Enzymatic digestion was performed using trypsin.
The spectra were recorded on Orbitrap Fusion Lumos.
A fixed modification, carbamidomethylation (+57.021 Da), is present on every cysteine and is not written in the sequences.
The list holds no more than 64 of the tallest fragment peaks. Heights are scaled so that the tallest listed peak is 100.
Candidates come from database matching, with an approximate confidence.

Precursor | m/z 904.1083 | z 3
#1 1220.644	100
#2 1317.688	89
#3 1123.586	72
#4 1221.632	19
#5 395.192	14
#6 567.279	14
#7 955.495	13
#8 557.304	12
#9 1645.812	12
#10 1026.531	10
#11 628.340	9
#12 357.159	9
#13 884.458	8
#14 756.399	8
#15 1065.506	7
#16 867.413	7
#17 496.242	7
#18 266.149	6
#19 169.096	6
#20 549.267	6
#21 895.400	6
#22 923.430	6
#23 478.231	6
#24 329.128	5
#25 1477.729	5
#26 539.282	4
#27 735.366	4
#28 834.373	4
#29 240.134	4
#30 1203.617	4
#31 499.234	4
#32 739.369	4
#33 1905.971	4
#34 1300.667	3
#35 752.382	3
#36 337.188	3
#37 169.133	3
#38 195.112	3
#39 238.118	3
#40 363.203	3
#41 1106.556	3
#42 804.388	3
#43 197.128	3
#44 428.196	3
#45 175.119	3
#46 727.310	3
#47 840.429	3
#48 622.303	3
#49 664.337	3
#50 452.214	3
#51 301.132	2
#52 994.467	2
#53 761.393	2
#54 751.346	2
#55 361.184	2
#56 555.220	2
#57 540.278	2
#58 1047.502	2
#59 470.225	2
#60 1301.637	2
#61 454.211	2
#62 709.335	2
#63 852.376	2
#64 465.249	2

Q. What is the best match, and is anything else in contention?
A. AAPVCPPAETAPACPPPAAQQAPVGER (prob. 99%)

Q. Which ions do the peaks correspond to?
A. 175.119 is y1, 361.184 is y3, 557.304 is y5, 628.340 is y6, 756.399 is y7, 884.458 is y8, 955.495 is y9, 1026.531 is y10, 1123.586 is y11, 1220.644 is y12, 1317.688 is y13, 1477.729 is y14, 739.369 is y14++, 1645.812 is y16, 1106.556 is y22++, 240.134 is b3, 499.234 is b5, 994.467 is b10, 1065.506 is b11, 540.278 is y5-NH3, 1203.617 is y12-NH3, 1300.667 is y13-NH3, 1047.502 is b11-H2O, 169.096 is int AP, 169.133 is int PV-CO, 195.112 is int PP, 197.128 is int PV, 266.149 is int PPA, 329.128 is int PAC, 337.188 is int PPAA, 357.159 is int PVC, 363.203 is int PPPA, 395.192 is int PPAE, 428.196 is int APVC, 454.211 is int PVCP, 465.249 is int PPAAQ, 470.225 is int PAETA, 496.242 is int PPAET, 567.279 is int PPAETA, 622.303 is int PVCPPA

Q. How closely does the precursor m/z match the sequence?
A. Against the calculated m/z of 904.1074, the error is +1.0 ppm.

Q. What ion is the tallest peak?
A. For m/z 1220.644, the assignment is y12: the last 12 residues (PPAAQQAPVGER), charge 1+.